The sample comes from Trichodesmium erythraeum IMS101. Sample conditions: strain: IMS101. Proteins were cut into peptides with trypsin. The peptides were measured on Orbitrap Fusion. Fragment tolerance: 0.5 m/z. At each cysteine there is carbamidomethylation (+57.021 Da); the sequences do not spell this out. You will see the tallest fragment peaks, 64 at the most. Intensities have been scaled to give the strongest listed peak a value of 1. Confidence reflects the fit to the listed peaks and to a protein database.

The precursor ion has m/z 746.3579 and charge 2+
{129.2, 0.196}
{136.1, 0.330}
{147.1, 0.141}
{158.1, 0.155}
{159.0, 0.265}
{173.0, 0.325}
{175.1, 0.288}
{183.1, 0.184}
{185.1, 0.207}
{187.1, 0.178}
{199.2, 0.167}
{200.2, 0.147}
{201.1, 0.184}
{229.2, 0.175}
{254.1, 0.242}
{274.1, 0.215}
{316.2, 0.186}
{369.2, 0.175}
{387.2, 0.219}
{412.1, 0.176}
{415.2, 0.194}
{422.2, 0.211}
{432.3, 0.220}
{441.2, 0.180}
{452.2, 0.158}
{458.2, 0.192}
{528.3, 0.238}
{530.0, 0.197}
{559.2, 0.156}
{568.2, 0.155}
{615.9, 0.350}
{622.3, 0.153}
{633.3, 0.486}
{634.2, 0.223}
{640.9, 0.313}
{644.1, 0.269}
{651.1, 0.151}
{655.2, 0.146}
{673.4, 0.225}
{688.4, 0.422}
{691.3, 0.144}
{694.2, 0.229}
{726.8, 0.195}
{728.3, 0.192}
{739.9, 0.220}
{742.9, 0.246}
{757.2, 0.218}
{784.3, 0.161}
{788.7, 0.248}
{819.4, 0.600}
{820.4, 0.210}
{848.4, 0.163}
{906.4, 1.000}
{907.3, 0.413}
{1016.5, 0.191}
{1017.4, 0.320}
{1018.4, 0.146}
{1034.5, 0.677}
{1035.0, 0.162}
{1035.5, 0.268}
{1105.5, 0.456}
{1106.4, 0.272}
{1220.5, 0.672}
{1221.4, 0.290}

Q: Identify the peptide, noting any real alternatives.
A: ASLDAQSWSELER
Match confidence: 0.99
Other candidates: none found

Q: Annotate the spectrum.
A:
* 175.1 = y1 +R
* 633.3 = y5
* 819.4 = y6 +W
* 906.4 = y7 +S
* 1034.5 = y8 +Q
* 1105.5 = y9 +A
* 1220.5 = y10 +D
* 387.2 = b4
* 458.2 = b5 +A
* 673.4 = b7 +QS
* 158.1 = y1-NH3
* 528.3 = y4-H2O
* 1017.4 = y8-NH3
* 254.1 = b3-H2O
* 369.2 = b4-H2O
* 568.2 = b6-H2O
* 655.2 = b7-H2O
* 634.2 = y5 iso1
* 820.4 = y6 iso1
* 907.3 = y7 iso1
* 1018.4 = y8-NH3 iso1
* 1106.4 = y9 iso1
* 1221.4 = y10 iso1

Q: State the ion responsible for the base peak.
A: What appears at m/z 906.4 is y7, namely the last 7 residues (SWSELER), charge 1+.

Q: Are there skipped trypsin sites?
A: No missed cleavages.

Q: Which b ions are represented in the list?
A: b4, b5 and b7.

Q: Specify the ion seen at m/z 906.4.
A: For m/z 906.4, the assignment is y7: the last 7 residues (SWSELER), charge 1+.